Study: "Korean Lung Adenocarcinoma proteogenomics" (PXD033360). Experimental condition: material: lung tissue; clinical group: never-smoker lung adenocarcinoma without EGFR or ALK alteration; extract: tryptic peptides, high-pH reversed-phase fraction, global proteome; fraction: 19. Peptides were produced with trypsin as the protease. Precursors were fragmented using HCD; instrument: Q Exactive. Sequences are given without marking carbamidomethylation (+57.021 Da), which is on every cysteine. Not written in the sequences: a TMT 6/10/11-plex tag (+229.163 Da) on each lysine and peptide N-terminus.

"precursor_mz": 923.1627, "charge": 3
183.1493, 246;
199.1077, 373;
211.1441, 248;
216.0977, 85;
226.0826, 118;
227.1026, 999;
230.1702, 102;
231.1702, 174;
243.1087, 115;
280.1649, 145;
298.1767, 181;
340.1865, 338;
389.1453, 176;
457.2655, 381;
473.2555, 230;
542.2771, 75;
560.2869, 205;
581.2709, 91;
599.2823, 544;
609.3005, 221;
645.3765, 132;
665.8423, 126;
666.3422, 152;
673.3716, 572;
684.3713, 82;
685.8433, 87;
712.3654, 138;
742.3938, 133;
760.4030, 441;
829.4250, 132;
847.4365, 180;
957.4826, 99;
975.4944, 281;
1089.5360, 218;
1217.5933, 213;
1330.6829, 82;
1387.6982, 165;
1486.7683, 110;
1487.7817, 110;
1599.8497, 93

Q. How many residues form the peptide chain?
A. 23 residues in total.

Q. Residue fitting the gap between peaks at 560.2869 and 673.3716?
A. Difference 113.0847, in line with leucine or isoleucine (L/I) (residue mass 113.0841).

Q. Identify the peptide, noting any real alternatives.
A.
1. QDSLSSQNQLGVLPLSWDIPELV: confident, 99%

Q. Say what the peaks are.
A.
227.1026  internal PE
673.3716  b_4
599.2823  internal PLSWD
760.4030  b_5
457.2655  y_4
199.1077  internal PE-CO
340.1865  internal IPE
975.4944  b_7
211.1441  internal LP
183.1493  internal LP-CO
473.2555  b_2
1089.5360  b_8
1217.5933  b_9
560.2869  b_3
298.1767  internal PLS
847.4365  b_6
389.1453  internal SWD
231.1702  y_2
1387.6982  b_11
280.1649  internal PLS-H2O
712.3654  internal PLSWDI
742.3938  b_5-H2O
829.4250  b_6-H2O
645.3765  a_4
243.1087  internal QN
1487.7817  b_12 isotope
1486.7683  b_12
230.1702  tag ion
957.4826  b_7-H2O
1599.8497  b_13
216.0977  internal SQ
1330.6829  b_10
542.2771  b_3-H2O

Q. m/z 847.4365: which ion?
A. Ion b_6 is the peak at m/z 847.4365: the first 6 residues (QDSLSS), charge 1+.

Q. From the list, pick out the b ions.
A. b2, b3, b4, b5, b6, b7, b8, b9, b10, b11, b12 and b13.

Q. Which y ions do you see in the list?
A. y2 and y4.

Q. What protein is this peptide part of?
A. Complement C3 (C3, P01024), residues 177 to 199.